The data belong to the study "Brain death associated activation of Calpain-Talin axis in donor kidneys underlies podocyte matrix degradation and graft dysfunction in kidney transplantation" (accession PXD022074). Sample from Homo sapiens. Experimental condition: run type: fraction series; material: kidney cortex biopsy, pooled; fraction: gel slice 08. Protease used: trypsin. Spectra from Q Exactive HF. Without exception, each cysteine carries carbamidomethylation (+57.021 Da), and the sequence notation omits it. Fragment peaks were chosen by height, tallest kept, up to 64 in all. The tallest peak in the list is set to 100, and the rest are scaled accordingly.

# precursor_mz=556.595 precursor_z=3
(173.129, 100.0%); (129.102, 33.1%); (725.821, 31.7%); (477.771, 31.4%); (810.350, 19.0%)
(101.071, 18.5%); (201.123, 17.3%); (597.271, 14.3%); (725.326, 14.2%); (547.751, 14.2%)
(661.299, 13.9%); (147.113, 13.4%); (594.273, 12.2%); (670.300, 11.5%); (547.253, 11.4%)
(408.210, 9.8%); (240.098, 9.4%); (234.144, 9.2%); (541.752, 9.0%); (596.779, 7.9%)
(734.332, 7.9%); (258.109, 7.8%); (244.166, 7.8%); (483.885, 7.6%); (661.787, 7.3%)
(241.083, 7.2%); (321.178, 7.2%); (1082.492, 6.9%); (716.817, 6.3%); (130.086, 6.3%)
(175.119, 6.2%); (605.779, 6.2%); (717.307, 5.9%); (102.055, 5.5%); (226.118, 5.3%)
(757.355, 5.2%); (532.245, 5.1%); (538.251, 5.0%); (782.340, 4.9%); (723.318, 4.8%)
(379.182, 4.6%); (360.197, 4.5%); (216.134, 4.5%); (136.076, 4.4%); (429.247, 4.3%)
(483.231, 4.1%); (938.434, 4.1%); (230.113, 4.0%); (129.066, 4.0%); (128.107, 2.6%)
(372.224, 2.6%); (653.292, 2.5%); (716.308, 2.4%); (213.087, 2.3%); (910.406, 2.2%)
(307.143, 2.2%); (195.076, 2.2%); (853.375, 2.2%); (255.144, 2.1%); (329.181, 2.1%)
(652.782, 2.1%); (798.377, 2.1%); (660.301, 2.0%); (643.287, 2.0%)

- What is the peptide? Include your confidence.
  SLQEQGSKSEGESSSK
Reliability: 99%

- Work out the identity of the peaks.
  101.07 -> Q immonium, 102.06 -> E immonium, 129.10 -> y1-H2O, 130.09 -> y1-NH3, 147.11 -> y1, 173.13 -> a2, 201.12 -> b2, 216.13 -> y2-H2O, 230.11 -> QE-CO internal, 234.14 -> y2, 240.10 -> QE-H2O internal, 258.11 -> QE internal, 321.18 -> y3, 329.18 -> b3, 408.21 -> y4, 541.75 -> y11++, 594.27 -> y6, 596.78 -> y12-H2O++, 597.27 -> y12-NH3++, 605.78 -> y12++, 661.30 -> y13-H2O++, 661.79 -> y13-NH3++, 670.30 -> y13++, 723.32 -> y7, 725.33 -> y14-H2O++, 725.82 -> y14-NH3++, 734.33 -> y14++, 810.35 -> y8, 938.43 -> y9, 1082.49 -> y11